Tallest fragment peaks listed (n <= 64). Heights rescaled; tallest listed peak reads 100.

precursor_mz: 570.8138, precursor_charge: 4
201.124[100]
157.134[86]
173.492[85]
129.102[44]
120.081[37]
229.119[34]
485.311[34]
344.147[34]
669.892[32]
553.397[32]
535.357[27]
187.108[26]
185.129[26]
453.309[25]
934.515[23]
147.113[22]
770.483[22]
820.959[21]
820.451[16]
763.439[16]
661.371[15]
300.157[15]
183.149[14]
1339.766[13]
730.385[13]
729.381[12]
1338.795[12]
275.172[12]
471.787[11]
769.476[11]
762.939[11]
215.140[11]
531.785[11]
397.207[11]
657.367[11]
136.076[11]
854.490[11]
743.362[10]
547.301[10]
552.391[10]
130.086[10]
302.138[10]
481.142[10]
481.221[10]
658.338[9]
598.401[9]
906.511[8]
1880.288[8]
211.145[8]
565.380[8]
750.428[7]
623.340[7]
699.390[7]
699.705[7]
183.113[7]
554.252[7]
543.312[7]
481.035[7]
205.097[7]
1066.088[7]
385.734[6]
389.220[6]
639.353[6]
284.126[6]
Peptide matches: {"ALDIDLDK(+58.01)PLADSEKLPIQK": 0.75}
Measured neutral mass: 2279.226 Da
Labelled peaks:
157.134 → a2+
129.102 → y1-H2O+
485.311 → y4+
344.147 → DID internal
669.892 → y12++
185.129 → b2+
934.515 → y16++
147.113 → y1+
820.959 → y14++ M+1
820.451 → y14++
763.439 → y13++ M+1
661.371 → y12-NH3++
300.157 → b3+
275.172 → y2+
471.787 → y8++
762.939 → y13++
397.207 → PLAD internal
547.301 → y14+++
130.086 → y1-NH3+
598.401 → y5+
623.340 → y16+++

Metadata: The sample is from Homo sapiens. Conditions of this sample: material: immortalized podocytes, streptavidin pulldown; treatment: BioID bait Cdc42; genotype: wild type. Peptides were generated by digestion with trypsin. Analysis was carried out on Orbitrap Fusion.